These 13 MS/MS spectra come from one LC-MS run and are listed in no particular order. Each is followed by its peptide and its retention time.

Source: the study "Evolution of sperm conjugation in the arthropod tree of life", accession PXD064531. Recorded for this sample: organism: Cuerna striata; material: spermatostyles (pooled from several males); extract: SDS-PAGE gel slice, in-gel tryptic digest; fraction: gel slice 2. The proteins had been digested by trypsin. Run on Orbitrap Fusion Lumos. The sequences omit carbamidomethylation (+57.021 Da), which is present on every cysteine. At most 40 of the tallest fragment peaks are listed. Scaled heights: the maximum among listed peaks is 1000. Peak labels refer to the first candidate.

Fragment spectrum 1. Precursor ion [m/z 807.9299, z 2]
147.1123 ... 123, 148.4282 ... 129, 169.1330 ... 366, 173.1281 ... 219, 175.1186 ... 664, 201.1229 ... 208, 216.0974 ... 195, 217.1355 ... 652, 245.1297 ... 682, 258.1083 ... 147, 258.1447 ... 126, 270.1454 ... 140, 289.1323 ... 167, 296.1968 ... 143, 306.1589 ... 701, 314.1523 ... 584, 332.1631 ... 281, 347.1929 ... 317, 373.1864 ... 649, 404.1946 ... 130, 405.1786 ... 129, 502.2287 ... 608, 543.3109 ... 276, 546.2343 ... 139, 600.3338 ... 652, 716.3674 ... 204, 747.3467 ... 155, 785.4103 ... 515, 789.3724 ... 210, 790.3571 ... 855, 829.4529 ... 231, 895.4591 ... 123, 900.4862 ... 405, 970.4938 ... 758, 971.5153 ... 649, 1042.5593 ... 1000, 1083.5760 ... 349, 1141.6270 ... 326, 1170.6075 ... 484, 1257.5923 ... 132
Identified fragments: 147.11 y1 +K, 347.19 y3 +AE, 543.31 y5 +PV, 600.33 y6 +G, 785.41 y8 +GQ, 970.49 y10 +GQ, 1083.58 y11 +L, 1170.61 y12 +S, 245.13 b2 +LM, 332.16 b3 +S, 258.14 y2-H2O, 895.46 y9-H2O, 314.15 b3-H2O, 217.14 a2
Peptide matches: {"LMSISLGQGQGPVAEK": 0.99}
Retention time: 73.4 min

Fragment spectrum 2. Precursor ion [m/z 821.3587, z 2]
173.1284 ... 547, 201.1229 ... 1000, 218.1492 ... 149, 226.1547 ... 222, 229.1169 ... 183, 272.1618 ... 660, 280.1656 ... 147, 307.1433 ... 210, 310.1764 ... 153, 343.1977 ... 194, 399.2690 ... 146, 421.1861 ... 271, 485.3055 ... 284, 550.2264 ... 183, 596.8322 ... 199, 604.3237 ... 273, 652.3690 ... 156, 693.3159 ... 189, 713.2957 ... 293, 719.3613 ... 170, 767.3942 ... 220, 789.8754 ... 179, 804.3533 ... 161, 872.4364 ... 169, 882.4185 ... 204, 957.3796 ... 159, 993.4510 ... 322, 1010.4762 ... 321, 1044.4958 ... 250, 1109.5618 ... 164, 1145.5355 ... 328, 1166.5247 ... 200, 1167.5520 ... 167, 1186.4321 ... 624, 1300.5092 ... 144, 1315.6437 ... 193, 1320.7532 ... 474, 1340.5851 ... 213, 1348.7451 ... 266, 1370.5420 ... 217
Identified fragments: 307.14 y2 +CK, 421.19 y3 +N, 550.23 y4 +E, 713.30 y5 +Y, 1186.43 y9, 1370.54 y11 +AL, 201.12 b2 +SL, 272.16 b3 +A, 343.20 b4 +A, 173.13 a2
Peptide matches: {"SLAALDDNEYENCK": 0.99}
Apparently also in the isolation window: EVVAVTGDGTNDGPALK, 2+, precursor 821.92. Ions: 229.12 b2, 485.31 y5, 1044.50 y11, 1145.54 y12, 1315.64 y14
Retention time: 60.2 min

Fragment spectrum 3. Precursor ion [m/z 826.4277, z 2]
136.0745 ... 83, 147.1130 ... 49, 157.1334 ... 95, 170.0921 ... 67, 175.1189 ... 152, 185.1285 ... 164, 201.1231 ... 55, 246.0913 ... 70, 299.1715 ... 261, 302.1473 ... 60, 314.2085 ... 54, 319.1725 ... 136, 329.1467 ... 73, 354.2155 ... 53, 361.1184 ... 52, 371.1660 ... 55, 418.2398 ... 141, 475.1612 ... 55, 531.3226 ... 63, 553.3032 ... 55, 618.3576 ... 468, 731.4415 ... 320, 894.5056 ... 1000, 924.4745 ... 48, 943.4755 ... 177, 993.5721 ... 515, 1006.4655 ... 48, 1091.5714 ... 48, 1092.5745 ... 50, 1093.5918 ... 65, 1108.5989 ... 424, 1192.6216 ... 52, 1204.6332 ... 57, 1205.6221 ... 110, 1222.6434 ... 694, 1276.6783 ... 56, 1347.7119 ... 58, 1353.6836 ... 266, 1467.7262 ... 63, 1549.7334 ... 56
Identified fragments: 175.12 y1 +R, 319.17 y3 +SG, 418.24 y4 +V, 531.32 y5 +I, 618.36 y6 +S, 731.44 y7 +I, 894.51 y8 +Y, 993.57 y9 +V, 1108.60 y10 +D, 1222.64 y11 +N, 1353.68 y12 +M, 1467.73 y13 +N, 185.13 b2 +LA, 299.17 b3 +N, 302.15 y3-NH3, 1091.57 y10-NH3, 1204.63 y11-H2O, 1205.62 y11-NH3, 157.13 a2, 201.12 internal IS, 246.09 internal NM, 314.21 internal ISI, 329.15 internal NDV, 361.12 internal MND, 475.16 internal NMND, 136.07 Imm-Y, 1092.57 y10-NH3 13C
Peptide matches: {"LANMNDVYISIVSGR": 0.99}
Retention time: 94.1 min

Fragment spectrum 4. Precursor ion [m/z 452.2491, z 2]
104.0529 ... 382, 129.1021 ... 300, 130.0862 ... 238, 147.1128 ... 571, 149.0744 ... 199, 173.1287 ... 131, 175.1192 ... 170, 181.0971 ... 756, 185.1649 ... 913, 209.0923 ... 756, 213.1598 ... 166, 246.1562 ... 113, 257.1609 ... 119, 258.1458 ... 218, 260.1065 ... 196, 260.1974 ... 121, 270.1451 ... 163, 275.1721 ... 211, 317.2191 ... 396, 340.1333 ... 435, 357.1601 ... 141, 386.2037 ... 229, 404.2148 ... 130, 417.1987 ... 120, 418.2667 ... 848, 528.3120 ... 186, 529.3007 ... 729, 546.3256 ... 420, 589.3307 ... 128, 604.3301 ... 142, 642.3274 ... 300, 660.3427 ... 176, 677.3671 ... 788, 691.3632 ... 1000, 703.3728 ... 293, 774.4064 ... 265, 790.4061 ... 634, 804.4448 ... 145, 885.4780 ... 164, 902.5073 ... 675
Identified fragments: 175.12 y1 +R, 246.16 y2 +A, 589.33 y5 +TLE, 703.37 y6 +N, 790.41 y7 +S, 529.30 b5, 173.13 a2
Peptide matches: {"ISNTLEAR": 0.95}
Apparently also in the isolation window: VISSIEQK, 2+, precursor 452.26. Ions: 147.11 y1, 213.16 b2, 275.17 y2, 404.21 y3, 604.33 y5, 691.36 y6, 804.44 y7
Retention time: 35.6 min

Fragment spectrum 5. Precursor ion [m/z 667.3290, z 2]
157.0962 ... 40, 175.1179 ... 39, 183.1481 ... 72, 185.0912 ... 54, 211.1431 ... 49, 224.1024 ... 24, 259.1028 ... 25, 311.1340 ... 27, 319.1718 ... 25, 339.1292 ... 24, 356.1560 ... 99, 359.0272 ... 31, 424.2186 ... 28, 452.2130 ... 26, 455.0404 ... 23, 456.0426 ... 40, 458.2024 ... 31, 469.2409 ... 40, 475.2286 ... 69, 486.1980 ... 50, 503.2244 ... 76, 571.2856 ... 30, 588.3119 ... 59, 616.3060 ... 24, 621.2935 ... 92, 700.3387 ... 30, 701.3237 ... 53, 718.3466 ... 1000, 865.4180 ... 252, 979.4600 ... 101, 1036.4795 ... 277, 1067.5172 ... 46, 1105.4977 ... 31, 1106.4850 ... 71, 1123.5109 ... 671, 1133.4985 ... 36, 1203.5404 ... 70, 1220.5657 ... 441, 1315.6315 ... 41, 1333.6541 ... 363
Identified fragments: 175.12 y1 +R, 319.17 y3 +GS, 621.29 y6 +SSQ, 718.35 y7 +P, 865.42 y8 +F, 979.46 y9 +N, 1036.48 y10 +G, 1123.51 y11 +S, 1220.57 y12 +P, 211.14 b2 +LP, 469.24 b5 +SGN, 616.31 b6 +F, 700.34 y7-H2O, 701.32 y7-NH3, 1105.50 y11-H2O, 1106.49 y11-NH3, 1203.54 y12-NH3, 452.21 b5-NH3, 183.15 a2, 588.31 a6, 1333.65 precursor, 157.10 internal PS-CO, 185.09 internal PS, 259.10 internal SGN, 356.16 internal PSGN, 503.22 internal PSGNF
Peptide matches: {"LPSGNFPSSQGSR": 0.99}
Retention time: 48.2 min

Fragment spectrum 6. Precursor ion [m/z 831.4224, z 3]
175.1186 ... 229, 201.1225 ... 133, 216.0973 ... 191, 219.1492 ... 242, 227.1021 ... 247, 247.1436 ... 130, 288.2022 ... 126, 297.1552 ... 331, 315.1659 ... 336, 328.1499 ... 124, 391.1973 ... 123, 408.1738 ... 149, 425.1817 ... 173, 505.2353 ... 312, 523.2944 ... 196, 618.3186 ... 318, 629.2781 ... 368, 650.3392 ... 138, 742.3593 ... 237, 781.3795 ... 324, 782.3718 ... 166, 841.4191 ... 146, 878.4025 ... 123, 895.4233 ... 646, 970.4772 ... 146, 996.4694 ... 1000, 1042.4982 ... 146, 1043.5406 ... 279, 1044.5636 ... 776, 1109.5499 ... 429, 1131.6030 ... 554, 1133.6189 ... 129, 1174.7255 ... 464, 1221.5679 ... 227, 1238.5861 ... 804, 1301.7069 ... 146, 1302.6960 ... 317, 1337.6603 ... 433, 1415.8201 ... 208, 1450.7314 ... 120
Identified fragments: 175.12 y1 +R, 391.20 y3 +ES, 505.24 y4 +N, 618.32 y5 +I, 781.38 y6 +Y, 895.42 y7 +N, 996.47 y8 +T, 1109.55 y9 +L, 1238.59 y10 +E, 1337.66 y11 +V, 1450.73 y12 +L, 315.17 b3 +VSQ, 1042.50 b10, 878.40 y7-NH3, 1221.57 y10-NH3, 297.16 b3-H2O, 216.10 internal SQ, 227.10 internal PE, 328.15 internal PET, 629.28 internal PETTAE
Peptide matches: {"VSQVPETTAELVELTNYINESR": 0.99}
Retention time: 108.4 min

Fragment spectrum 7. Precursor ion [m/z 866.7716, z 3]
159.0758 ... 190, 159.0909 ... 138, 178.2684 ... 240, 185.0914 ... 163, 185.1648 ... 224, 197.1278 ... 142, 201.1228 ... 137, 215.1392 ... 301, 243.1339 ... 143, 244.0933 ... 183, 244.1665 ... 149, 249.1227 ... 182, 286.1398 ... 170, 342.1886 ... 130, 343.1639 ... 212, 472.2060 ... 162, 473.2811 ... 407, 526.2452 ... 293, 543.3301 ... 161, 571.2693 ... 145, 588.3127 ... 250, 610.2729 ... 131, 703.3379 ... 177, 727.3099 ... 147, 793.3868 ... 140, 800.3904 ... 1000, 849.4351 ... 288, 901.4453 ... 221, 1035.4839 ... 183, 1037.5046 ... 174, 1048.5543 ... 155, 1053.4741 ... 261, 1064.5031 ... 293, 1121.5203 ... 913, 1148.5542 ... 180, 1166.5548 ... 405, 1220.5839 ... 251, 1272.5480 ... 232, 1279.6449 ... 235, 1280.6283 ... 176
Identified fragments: 473.28 y4, 588.31 y5 +D, 703.34 y6 +D, 800.39 y7 +P, 901.45 y8 +T, 1064.50 y9 +Y, 1121.52 y10 +G, 1220.58 y11 +V, 243.13 b2 +EI, 1053.47 b10, 1166.55 b11 +L, 1279.64 b12 +L, 849.44 b16(2+), 286.14 y5-NH3(2+), 343.16 y6-H2O(2+), 1035.48 b10-H2O, 1148.55 b11-H2O, 215.14 a2
Peptide matches: {"EIVNTACHGALLVVGYTPDDANLR": 0.99}
Retention time: 86.3 min

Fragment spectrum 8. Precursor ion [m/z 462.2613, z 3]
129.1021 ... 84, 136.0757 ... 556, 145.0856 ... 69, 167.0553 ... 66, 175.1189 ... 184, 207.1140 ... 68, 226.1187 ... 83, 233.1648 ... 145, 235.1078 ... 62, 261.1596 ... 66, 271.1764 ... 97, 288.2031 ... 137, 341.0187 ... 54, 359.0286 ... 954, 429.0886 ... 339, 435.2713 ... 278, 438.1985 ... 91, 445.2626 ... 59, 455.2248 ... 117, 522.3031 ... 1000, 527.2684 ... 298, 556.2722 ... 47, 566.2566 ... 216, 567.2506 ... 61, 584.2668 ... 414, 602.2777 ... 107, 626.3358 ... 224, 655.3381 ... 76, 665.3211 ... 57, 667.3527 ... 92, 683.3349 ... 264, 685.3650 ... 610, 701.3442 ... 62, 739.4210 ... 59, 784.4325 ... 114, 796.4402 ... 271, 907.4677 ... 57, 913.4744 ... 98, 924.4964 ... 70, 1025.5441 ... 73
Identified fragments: 175.12 y1 +R, 527.27 y5, 626.34 y6 +V, 739.42 y7 +L, 796.44 y8 +G, 924.50 y9 +Q, 1025.54 y10 +T, 261.16 b2 +IF, 907.47 y9-NH3, 233.16 a2
Peptide matches: {"IFVTQGLVGTGHR": 0.99}
Retention time: 64.5 min

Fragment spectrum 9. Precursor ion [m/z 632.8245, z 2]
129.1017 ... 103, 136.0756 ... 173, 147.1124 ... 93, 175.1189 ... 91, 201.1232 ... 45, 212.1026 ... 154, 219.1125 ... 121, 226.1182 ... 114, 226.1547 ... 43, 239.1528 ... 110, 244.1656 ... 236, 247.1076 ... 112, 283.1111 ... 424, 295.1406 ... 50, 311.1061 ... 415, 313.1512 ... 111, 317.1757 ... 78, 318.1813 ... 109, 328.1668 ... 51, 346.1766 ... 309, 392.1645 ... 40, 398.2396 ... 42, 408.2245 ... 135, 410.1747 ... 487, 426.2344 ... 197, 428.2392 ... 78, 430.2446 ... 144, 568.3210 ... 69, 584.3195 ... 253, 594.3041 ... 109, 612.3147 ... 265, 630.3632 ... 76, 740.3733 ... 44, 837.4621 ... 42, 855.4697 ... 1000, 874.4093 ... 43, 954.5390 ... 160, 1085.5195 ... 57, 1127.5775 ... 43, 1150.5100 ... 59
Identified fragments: 147.11 y1 +K, 244.17 y2 +P, 430.24 y3 +W, 630.36 y5 +SL, 855.47 y7 +PQ, 428.24 y7(2+), 954.54 y8 +V, 311.11 b2 +M[+15.9949]Y, 410.17 b3 +V, 129.10 y1-H2O, 226.15 y2-H2O, 837.46 y7-H2O, 247.11 b2-CH4SO, 346.18 b3-CH4SO, 392.16 b3-H2O, 283.11 a2, 201.12 internal SL, 226.12 internal PQ, 295.14 internal PQS-H2O, 313.15 internal PQS, 426.23 internal PQSL, 612.31 internal PQSLW, 136.08 Imm-Y
Peptide matches: {"M[+15.9949]YVPQSLWPK": 0.99}
Retention time: 76.2 min

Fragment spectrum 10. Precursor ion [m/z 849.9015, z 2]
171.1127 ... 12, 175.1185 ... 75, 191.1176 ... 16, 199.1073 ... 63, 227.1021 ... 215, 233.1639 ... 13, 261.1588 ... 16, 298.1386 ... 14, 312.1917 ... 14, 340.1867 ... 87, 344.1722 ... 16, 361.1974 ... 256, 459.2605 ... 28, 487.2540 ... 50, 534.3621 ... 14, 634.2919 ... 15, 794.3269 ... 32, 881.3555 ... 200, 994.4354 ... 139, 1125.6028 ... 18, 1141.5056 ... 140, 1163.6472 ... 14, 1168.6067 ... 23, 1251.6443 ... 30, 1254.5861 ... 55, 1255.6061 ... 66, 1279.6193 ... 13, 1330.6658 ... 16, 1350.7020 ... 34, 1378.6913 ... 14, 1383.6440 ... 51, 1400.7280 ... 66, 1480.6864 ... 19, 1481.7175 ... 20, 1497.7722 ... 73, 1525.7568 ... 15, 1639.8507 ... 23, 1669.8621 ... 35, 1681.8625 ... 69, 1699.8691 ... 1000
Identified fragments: 175.12 y1 +R, 361.20 y2 +W, 634.29 y5 +SAD, 794.33 y6 +C, 881.36 y7 +S, 994.44 y8 +I, 1141.51 y9 +F, 1254.59 y10 +I, 1383.64 y11 +E, 1480.69 y12 +P, 344.17 y2-NH3, 191.12 a2, 298.14 internal APE, 340.19 internal PEI, 487.25 internal PEIF
Peptide matches: {"FAPEIFISCSADWR": 0.99}
Retention time: 99.0 min

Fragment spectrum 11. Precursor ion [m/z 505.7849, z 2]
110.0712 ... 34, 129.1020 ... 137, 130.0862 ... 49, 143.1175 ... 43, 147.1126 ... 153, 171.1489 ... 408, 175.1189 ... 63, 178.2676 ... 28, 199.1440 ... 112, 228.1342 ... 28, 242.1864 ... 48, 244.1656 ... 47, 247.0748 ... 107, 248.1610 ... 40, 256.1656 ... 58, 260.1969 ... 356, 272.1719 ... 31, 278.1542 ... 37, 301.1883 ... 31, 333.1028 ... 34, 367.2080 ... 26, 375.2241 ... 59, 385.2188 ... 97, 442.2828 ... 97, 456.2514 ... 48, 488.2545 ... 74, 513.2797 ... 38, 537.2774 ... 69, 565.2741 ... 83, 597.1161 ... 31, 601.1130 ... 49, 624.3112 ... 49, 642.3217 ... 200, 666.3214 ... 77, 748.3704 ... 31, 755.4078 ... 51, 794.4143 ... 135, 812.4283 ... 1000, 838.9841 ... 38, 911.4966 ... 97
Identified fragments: 147.11 y1 +K, 248.16 y2 +T, 385.22 y3 +H, 513.28 y4 +Q, 642.32 y5 +E, 755.41 y6 +I, 812.43 y7 +G, 911.50 y8 +V, 456.25 y8(2+), 199.14 b2 +VV, 256.17 b3 +G, 129.10 y1-H2O, 130.09 y1-NH3, 367.21 y3-H2O, 624.31 y5-H2O, 794.41 y7-H2O, 171.15 a2, 110.07 Imm-H
Peptide matches: {"VVGIEQHTK": 0.99}
Retention time: 29.5 min

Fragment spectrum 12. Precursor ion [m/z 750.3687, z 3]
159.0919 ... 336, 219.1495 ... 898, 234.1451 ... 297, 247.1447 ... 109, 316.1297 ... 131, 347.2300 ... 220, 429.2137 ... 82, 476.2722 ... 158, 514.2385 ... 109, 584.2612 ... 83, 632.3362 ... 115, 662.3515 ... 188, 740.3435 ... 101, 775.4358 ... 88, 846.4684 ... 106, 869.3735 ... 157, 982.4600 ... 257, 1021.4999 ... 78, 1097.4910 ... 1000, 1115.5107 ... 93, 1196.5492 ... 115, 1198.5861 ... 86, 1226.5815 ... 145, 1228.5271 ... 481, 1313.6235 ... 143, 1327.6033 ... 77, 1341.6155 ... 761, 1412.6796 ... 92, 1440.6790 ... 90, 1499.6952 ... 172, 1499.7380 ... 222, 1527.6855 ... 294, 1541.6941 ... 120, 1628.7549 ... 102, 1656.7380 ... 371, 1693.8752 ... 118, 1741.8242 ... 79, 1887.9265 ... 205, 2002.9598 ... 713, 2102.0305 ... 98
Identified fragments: 234.15 y2 +SK, 347.23 y3 +L, 476.27 y4 +E, 662.35 y5 +W, 775.44 y6 +L, 1021.50 y8 +DM, 1887.93 y16, 2002.96 y17 +D, 2102.03 y18 +V, 247.14 b2 +FV, 429.21 b8(2+), 1115.51 b10 +EE, 1097.49 b10-H2O, 219.15 a2, 316.13 internal WE, 584.26 internal PEEID, 159.09 Imm-W
Peptide matches: {"FVDGNARPEEIDMLWELSK": 0.99}
Retention time: 99.1 min

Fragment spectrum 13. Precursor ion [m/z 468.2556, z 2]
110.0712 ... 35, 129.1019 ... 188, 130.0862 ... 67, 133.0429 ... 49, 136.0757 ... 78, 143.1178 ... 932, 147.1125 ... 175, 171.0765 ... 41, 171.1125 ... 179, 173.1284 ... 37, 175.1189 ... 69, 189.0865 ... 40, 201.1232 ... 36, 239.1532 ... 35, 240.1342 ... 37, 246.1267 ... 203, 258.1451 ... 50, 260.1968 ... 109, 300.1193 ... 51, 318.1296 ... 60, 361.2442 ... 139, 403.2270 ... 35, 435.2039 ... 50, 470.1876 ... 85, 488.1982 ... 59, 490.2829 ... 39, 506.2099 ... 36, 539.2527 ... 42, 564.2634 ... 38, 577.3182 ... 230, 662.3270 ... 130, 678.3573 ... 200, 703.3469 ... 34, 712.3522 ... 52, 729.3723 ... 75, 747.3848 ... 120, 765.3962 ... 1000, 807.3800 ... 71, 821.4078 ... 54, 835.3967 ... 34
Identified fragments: 147.11 y1 +K, 260.20 y2 +L, 361.24 y3 +T, 490.28 y4 +E, 577.32 y5 +S, 765.40 y7 +ST, 171.11 b2 +GI, 258.15 b3 +S, 129.10 y1-H2O, 130.09 y1-NH3, 747.38 y7-H2O, 240.13 b3-H2O, 143.12 a2, 171.08 internal ST-H2O, 173.13 internal IS-CO, 189.09 internal ST, 201.12 internal IS, 300.12 internal TSE-H2O, 318.13 internal TSE
Peptide matches: {"GISTSETLK": 0.99}
Retention time: 38.6 min